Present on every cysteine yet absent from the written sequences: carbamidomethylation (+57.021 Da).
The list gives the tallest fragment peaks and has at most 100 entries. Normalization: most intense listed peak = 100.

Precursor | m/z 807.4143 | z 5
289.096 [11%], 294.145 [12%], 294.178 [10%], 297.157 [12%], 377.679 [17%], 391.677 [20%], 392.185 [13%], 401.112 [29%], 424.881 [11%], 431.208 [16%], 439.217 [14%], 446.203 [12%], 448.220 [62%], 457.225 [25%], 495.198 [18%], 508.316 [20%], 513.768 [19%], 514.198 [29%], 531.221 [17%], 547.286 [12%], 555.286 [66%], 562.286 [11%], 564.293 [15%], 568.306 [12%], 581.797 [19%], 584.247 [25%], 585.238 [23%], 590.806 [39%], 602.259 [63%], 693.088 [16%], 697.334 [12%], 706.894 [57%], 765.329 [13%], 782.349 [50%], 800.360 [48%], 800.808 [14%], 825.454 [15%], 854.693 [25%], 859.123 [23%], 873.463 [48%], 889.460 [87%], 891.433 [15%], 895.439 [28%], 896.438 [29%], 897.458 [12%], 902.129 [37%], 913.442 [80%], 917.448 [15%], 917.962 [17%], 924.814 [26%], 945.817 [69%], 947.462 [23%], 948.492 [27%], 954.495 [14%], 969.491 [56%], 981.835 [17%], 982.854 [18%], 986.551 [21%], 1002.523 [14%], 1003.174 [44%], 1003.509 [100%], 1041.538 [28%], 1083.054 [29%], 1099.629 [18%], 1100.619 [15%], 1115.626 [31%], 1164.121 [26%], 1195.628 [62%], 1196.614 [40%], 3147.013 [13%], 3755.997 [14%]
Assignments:
y4: 562.286
y7 +PTL: 873.463
y8 +I: 986.551
y9 +L: 1099.629
y18^2+: 1083.054
y20^2+ +PQ: 1195.628
y22^3+ +GK: 859.123
y23^3+ +E: 902.129
y24^3+ +M: 945.817
y25^3+ +A: 969.491
y26^3+ +T: 1003.174
b2 +QC: 289.096
b4 +EL: 531.221
b5 +A: 602.259
b7 +PT: 800.360
b8 +L: 913.442
b3-NH3: 401.112
b4-NH3: 514.198
b5-H2O: 584.247
b5-NH3: 585.238
b7-H2O: 782.349
b8-H2O: 895.439
int(MEGK): 446.203
b8-H2O isotope: 896.438
y26^3+ isotope: 1003.509
y9 isotope: 1100.619
Candidate: QCELAPTLLTAMEGKPQPQQDSLM[+15.9949]HLLIPTLFHMK
Confidence: uncertain
Alternatives: QCELAPTLLTAMEGKPQPQQDSLMHLLIPTLFHM[+15.9949]K - uncertain
Localization is not certain.
From protein: Proteasome adapter and scaffold protein ECM29 (ECPAS, Q5VYK3)
Taxon: Homo sapiens

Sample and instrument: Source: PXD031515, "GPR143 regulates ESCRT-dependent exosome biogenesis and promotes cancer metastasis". Species of origin: Homo sapiens. Spectra were acquired on Q Exactive.